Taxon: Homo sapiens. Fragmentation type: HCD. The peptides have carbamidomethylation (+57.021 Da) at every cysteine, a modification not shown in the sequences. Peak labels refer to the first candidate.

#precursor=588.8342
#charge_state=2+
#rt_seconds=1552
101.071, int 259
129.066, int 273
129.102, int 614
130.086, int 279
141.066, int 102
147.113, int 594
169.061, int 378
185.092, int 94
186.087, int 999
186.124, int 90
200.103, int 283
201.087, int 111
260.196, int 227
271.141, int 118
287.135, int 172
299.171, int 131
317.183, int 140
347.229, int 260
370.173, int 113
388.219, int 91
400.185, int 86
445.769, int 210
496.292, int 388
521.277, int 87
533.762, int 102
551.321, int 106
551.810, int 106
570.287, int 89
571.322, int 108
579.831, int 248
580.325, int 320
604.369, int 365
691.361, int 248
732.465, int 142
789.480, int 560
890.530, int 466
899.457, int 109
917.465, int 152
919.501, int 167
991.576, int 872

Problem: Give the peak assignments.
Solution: [(101.07, "Q immonium"), (129.10, "y1-H2O+"), (130.09, "y1-NH3+"), (147.11, "y1+"), (169.06, "b2-NH3+"), (186.09, "b2+"), (186.12, "internal GK"), (260.20, "y2+"), (287.14, "b3+"), (347.23, "y3+"), (370.17, "b4-H2O+"), (388.22, "internal TTGK"), (445.77, "y9++"), (496.29, "y10++"), (551.32, "y11-H2O++"), (551.81, "y11-NH3++"), (579.83, "prec-H2O++"), (604.37, "y6+"), (732.47, "y7+"), (789.48, "y8+"), (890.53, "y9+"), (899.46, "b10-H2O+"), (917.47, "b10+"), (991.58, "y10+")]

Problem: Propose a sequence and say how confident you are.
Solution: GQTTGKGSISLK
Probability: 99%